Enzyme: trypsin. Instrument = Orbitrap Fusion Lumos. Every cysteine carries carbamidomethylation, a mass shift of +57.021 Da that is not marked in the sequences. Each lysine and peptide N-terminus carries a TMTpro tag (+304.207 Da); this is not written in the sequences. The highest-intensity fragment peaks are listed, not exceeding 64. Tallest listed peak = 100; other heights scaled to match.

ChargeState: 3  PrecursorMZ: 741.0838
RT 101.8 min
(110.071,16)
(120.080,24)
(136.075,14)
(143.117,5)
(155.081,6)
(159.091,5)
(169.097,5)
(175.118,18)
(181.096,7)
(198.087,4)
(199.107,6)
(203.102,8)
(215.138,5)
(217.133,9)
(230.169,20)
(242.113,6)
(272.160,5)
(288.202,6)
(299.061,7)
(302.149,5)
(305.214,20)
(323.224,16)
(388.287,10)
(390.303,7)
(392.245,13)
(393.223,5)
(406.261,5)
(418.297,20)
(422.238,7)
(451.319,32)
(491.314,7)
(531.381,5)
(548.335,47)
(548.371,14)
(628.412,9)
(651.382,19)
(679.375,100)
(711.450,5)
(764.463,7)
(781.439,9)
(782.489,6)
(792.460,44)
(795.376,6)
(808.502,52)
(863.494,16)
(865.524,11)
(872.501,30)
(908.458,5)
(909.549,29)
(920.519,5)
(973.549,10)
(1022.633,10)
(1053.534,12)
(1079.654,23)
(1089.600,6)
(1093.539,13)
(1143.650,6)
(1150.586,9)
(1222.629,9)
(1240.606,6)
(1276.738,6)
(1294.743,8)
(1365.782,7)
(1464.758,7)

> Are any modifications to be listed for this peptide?
Yes, report oxidation on M14.

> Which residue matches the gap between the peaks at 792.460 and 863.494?
It works out to 71.034, which fits alanine (A) (residue mass 71.037).

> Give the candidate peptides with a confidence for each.
SVGMIAGGTGITPM[Oxidation]LQVIR
Match probability: 0.99

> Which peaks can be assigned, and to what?
y1 at 175.118, int. TGI at 272.160, y2 at 288.202, whole tag at 305.214, b1 at 392.245, b2 at 491.314, b3 at 548.335, y5 at 628.412, a4 at 651.382, b4 at 679.375, y6-CH4SO at 711.450, a5 at 764.463, b5 at 792.460, y7-CH4SO at 808.502, b6 at 863.494, y7 at 872.501, y8-CH4SO at 909.549, b7 at 920.519, y8 at 973.549, y9-CH4SO at 1022.633, y10-CH4SO at 1079.654, y10 at 1143.650, y13-CH4SO at 1294.743, y14-CH4SO at 1365.782